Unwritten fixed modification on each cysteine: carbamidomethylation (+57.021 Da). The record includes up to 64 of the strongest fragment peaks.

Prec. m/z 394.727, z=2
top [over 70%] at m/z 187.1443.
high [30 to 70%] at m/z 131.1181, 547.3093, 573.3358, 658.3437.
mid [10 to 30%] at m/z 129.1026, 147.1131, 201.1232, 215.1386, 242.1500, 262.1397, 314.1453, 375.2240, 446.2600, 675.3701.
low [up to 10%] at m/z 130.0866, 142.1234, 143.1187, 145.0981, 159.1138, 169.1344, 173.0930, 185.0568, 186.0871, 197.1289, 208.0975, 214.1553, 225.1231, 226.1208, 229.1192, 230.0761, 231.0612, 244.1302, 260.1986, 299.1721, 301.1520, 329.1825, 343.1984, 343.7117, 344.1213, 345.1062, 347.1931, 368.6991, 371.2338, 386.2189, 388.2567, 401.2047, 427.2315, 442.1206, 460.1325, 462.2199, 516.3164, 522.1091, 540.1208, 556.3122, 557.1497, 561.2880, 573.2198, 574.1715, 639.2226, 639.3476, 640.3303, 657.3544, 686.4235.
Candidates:
- LQTALDK (very strong, 99%)
Mods: none
Chemical formula: C34H61N9O12
Theoretical neutral mass: 787.4440 Da
Matched intensity: 40%
Protein match: DNA, SC102 (AO090102000092, Q2UB64)
Position in protein: 247-253
Fragment matches:
y1-H2O 129.10
y1-NH3 130.09
y1 147.11
a2 214.16
b2-NH3 225.12
b2 242.15
y2-H2O 244.13
y2 262.14
internal QTA 301.15
y6-H2O++ 329.18
b3 343.20
y3 375.22
p-NH3++ 386.22
internal TALD 401.20
y4 446.26
y5 547.31
y6-H2O 657.35
y6-NH3 658.34
y6 675.37

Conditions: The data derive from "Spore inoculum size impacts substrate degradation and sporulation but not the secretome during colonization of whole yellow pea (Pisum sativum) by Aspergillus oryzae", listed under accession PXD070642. Organisms in this study: Lathyrus oleraceus and Aspergillus oryzae RIB40. Experimental condition: material: aqueous extract of colonized pea; time: 7 days; medium: whole yellow pea (solid-state fermentation). Protein digestion was performed with trypsin. For these measurements the instrument was Orbitrap Exploris 480.